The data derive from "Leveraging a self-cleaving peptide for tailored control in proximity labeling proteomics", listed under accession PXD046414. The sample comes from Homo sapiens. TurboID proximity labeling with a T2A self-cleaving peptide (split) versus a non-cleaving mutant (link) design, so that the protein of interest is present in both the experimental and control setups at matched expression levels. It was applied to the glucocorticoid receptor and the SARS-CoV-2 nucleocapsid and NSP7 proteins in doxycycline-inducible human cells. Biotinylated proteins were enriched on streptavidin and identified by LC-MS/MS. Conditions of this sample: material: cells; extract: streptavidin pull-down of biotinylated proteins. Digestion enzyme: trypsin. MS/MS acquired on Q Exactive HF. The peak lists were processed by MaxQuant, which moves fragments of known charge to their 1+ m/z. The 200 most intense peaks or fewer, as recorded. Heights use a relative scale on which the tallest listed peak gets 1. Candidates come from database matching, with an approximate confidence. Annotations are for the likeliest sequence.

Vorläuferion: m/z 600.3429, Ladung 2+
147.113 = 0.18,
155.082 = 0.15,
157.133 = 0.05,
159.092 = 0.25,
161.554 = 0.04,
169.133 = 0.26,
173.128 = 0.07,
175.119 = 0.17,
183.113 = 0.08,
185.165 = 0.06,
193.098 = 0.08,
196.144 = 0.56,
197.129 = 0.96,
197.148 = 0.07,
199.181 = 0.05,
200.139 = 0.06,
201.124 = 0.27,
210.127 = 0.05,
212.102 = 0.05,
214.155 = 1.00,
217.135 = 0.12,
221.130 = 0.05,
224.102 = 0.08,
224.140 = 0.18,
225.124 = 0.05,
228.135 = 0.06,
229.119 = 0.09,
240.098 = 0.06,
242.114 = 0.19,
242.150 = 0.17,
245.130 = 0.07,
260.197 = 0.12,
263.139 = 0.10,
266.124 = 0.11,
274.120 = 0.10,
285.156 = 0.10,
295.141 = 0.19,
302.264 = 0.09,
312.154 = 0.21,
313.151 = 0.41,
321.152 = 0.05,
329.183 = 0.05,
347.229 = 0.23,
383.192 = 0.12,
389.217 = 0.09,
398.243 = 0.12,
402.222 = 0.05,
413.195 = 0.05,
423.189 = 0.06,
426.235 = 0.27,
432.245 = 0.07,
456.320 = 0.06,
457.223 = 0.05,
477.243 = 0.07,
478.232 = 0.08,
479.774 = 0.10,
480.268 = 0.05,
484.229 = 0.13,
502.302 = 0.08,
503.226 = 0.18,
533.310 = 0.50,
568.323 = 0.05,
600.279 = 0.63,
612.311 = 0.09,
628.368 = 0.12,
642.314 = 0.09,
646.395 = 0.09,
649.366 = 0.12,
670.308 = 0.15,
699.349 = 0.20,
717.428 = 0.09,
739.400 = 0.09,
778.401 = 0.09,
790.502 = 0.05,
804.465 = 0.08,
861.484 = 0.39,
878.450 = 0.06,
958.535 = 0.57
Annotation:
m/z 147.113: y1
m/z 159.092: Imm-W
m/z 214.155: a2
m/z 224.102: int. PGS-H2O
m/z 224.140: b2-H2O
m/z 225.124: b2-NH3
m/z 242.114: int. PGS
m/z 242.150: b2
m/z 260.197: y2
m/z 313.151: int. PGSA
m/z 329.183: int. GSAI
m/z 347.229: y3
m/z 426.235: int. PGSAI
m/z 479.774: y9++
m/z 533.310: y4
m/z 612.311: int. PGSAIW
m/z 646.395: y5
m/z 649.366: b7-H2O
m/z 717.428: y6
m/z 804.465: y7
m/z 861.484: y8
m/z 958.535: y9
Likeliest peptide: QLPGSAIWSIK
Reliability: 0.99
Not ruled out: n/a
Formula: C56H90N14O15; Calculated monoisotopic mass: 1198.6710 Da; Precursor error: +0.2 ppm; Intensity explained: 42%; Backbone bonds with an ion: 9 of 10; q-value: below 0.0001; Organism: Homo sapiens; Precursor neutral mass: 1198.671 Da; Order not shown by the fragments: Q1-L2